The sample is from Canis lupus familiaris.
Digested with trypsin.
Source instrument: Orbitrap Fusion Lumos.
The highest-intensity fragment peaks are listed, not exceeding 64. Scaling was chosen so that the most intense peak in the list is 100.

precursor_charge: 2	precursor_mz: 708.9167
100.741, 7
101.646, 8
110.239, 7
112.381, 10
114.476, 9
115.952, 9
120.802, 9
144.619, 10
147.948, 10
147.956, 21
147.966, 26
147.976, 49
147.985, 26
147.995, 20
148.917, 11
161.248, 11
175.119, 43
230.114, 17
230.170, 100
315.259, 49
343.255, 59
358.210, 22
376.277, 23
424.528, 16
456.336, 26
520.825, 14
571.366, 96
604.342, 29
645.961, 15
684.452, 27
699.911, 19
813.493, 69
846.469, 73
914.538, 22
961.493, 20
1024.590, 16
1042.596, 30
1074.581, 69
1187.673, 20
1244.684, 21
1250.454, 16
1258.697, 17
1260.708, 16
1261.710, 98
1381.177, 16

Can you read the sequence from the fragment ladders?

With m/z 708.9167 and charge 2+, the precursor has a neutral mass of 1415.819 Da.

The y series is read from the C-terminus and starts from water plus a proton (19.018):
y1 175.119: +156.101 = R
y ion 604.342: +429.223 = an open gap
y ion 846.469: +242.127 = a gap, perhaps E + L/I
y ion 961.493: +115.024 = D
y ion 1074.581: +113.088 = L/I
Beyond the last y ion, up to the whole peptide (MH+): 342.25 = L/I with the terminal +229.16

b-ion ladder, read starting at the N-terminus, from a single proton (1.007):
b1 343.255: +342.248 = L/I with the terminal +229.16
b2 456.336: +113.081 = L/I
b3 571.366: +115.030 = D
b4 684.452: +113.086 = L/I
b5 813.493: +129.041 = E
b6 914.538: +101.045 = T
b7 1042.596: +128.058 = Q
Spacing between the final b ion and MH+ minus water: 356.22 = an open gap

The complement of y 175.119 lies 200.12 from b 1042.596: a gap, perhaps L/I + S, or T + V

Sequence with mass gaps: (+229.16)-LLDLETQ[200.12 Da]R. Any L could be I.

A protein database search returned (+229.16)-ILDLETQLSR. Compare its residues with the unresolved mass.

- LS: calculated 200.116, observed 200.12
Peptide mass: 1415.819 Da (calculated).

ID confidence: confident
Annotated peaks:
| m/z | ion |
|---|---|
| 175.12 | y1 +R |
| 604.34 | y5 |
| 846.47 | y7 +LE |
| 961.49 | y8 +D |
| 1074.58 | y9 +L |
| 343.26 | b1 +(+229.16)-I |
| 456.34 | b2 +L |
| 571.37 | b3 +D |
| 684.45 | b4 +L |
| 813.49 | b5 +E |
| 914.54 | b6 +T |
| 1042.60 | b7 +Q |
| 358.21 | y3-NH3 |
| 1024.59 | b7-H2O |
| 315.26 | a1 |
| 699.91 | prec-H2O^2 |
| 230.11 | internal-TQ |
| 230.17 | tag ion |